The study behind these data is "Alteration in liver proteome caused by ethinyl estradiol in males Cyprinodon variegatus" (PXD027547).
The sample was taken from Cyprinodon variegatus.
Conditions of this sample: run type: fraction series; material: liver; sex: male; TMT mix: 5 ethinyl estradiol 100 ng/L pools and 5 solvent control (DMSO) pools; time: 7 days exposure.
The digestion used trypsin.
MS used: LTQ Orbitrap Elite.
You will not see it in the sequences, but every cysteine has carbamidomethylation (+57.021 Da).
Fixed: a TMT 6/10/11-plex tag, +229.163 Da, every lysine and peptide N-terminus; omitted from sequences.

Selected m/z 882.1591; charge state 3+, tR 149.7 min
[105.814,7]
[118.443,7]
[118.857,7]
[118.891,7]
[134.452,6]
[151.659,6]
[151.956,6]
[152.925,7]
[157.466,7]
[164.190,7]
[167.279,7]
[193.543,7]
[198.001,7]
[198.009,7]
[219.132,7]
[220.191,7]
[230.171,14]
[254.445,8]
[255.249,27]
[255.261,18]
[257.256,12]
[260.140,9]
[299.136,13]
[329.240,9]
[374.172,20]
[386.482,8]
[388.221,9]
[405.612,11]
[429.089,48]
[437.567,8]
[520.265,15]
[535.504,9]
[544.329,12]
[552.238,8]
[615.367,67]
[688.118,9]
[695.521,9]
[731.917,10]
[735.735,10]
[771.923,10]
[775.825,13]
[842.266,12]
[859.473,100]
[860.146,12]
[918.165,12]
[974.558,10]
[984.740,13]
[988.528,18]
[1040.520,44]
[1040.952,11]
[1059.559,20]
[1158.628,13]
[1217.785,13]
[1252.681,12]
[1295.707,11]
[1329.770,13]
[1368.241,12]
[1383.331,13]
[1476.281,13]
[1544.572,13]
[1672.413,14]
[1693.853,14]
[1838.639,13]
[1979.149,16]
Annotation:
b3	544.329
b4	615.367
b6	859.473
b7	988.528
b8	1059.559
b9	1158.628
int(PFE)	374.172
cleaved tag	230.171
Sequence: INSAPFEAVVVTNTIPQEEK
Probability correct: 90%
Mods: only the fixed ones | Molecular formula: C113[13C]8H196N26[15N]2O37 | Calculated mass: 2643.4525 Da | Mass error: +1.1 ppm | Bond coverage: 6 of 19 | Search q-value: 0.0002